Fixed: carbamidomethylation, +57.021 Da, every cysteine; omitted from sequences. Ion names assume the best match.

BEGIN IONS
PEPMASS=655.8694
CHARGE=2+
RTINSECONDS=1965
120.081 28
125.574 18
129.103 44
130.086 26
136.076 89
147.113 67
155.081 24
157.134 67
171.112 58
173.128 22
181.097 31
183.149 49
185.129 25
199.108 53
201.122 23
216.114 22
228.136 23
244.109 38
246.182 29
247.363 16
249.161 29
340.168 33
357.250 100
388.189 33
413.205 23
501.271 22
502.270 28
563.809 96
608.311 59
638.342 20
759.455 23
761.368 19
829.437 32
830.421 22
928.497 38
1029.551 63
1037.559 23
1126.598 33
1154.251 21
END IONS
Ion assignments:
147.113	y1
357.250	y3
829.437	y8
928.497	y9
1029.551	y10
1126.598	y11
563.809	y11 2+
185.129	b2
129.103	y1-H2O
130.086	y1-NH3
157.134	a2
413.205	internal-PTVD
Interpretation: ALPTVDSNGVPLK
Estimated confidence: almost certain
Precursor mass error: +0.1 ppm | Observed mass: 1309.724 Da | Termini: one end was not made by the enzyme | Residues the ladder does not order: A1-L2, D6-V10, P11-L12

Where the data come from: The digestion used trypsin. Spectra from Q Exactive HF, fragmentation method HCD.